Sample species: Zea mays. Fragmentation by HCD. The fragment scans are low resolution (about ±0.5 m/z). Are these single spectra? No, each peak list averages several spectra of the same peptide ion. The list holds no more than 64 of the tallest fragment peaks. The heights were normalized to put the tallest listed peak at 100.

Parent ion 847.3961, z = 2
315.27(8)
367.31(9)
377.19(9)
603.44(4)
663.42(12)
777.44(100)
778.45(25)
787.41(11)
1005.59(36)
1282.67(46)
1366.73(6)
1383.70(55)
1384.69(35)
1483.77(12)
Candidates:
1) PNVTYNDIGGC[Carbamidomethyl]DIQK (90%)
Elemental formula: C71H112N20O26S
Theoretical neutral mass: 1692.7777 Da
Order not fixed by the main ion series: P1-V3, Y5-N6, D7-I8, C11-K15
Fragment annotation: 663.42 is y5, 777.44 is y7, 778.45 is y7 isotope, 787.41 is b7-NH3, 1005.59 is y9, 1282.67 is y11, 1366.73 is y12-NH3, 1383.70 is y12, 1384.69 is y12 isotope